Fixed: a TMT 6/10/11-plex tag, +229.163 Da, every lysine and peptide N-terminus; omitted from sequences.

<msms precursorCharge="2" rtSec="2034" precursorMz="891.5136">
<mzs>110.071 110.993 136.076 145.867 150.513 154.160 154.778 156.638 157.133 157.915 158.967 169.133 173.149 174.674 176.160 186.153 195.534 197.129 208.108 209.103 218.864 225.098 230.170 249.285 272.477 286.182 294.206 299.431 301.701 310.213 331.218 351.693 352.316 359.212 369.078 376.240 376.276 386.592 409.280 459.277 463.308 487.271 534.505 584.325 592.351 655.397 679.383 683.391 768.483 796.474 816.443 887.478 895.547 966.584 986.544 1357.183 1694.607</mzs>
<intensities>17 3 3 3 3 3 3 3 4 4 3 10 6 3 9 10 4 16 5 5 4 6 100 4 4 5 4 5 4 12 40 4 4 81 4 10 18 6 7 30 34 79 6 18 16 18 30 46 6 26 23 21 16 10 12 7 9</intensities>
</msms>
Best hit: EQPVIVAHSESK
Assignment confidence: 99%
Other contenders: nothing close
PTMs: only the fixed ones | Chemical formula: C73[13C]8H134N18[15N]2O24 | Monoisotopic mass: 1781.0089 Da | Precursor error: +2.1 ppm | Matched intensity: 82% | Precursor neutral mass: 1781.013 Da | Order not fixed by the main ion series: none
Labelled peaks: 230.170 (whole tag), 359.212 (b1), 487.271 (b2), 683.391 (b4), 331.218 (a1), 463.308 (y2), 459.277 (a2), 679.383 (y4), 796.474 (b5), 816.443 (y5), 887.478 (y6), 655.397 (a4), 584.325 (b3), 376.276 (y1), 110.071 (immonium H), 197.129 (internal-PV), 592.351 (y3), 895.547 (b6), 310.213 (internal-PVI), 986.544 (y7), 966.584 (b7), 169.133 (internal-PV-CO), 409.280 (internal-PVIV), 768.483 (a5), 225.098 (internal-HS), 209.103 (internal-AH)

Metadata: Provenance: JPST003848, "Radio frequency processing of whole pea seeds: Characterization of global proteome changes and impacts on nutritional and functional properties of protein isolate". The specimen is from Lathyrus oleraceus subsp. oleraceus. Digestion protease: trypsin. Instrument and fragmentation method: Q Exactive, HCD.